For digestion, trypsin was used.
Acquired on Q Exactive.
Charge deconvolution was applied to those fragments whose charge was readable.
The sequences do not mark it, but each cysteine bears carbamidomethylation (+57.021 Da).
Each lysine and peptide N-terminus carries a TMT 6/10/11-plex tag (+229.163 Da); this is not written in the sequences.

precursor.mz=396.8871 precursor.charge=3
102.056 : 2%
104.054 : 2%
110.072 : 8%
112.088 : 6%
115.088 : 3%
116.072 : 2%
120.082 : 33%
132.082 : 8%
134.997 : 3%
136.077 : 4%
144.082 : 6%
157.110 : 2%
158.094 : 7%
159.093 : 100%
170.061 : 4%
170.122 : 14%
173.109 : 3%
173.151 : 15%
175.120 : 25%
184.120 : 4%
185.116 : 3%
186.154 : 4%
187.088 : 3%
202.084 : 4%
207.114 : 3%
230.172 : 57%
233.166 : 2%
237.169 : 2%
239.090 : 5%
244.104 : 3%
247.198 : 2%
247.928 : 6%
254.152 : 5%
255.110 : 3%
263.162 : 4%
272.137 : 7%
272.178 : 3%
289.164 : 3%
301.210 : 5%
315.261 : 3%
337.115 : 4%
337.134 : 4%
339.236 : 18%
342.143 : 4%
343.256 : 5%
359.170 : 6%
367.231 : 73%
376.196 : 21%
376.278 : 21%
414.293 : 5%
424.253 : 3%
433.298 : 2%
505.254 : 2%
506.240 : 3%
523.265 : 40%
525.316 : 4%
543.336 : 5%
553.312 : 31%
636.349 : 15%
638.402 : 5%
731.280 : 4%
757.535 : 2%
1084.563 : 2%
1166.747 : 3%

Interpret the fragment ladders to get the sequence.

The neutral mass calculated from the precursor m/z 396.8871 and charge 3+ is 1187.639 Da.

Start at 19.018 (water plus a proton) and follow the y series from the C-terminus:
y1 175.120: +156.102 = R
y2 289.164: +114.044 = N
y3 376.196: +87.032 = S
y4 523.265: +147.069 = F
y5 636.349: +113.084 = L/I
How far from the last y ion to MH+? 552.30 = a gap, perhaps H + W, after taking off the terminal +229.16

Start at 1.007 (a proton) and follow the b series from the N-terminus:
b1 367.231: +366.224 = H with the terminal +229.16
b2 553.312: +186.081 = W

Record: peptide HWLFSNR, matched; mass 1187.640 Da, calculated. These steps cannot tell L from I.

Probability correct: 99%
Interpreted peaks:
mz,ion
110.07,imm(H)
112.09,imm(R-NH3)
120.08,imm(F)
157.11,y1-H2O
158.09,y1-NH3
159.09,imm(W)
175.12,y1
184.12,b1²⁺
202.08,SN internal
230.17,whole tag
272.14,y2-NH3
289.16,y2
339.24,a1
359.17,y3-NH3
367.23,b1
376.20,y3
505.25,y4-H2O
506.24,y4-NH3
523.27,y4
525.32,a2
553.31,b2
636.35,y5
638.40,a3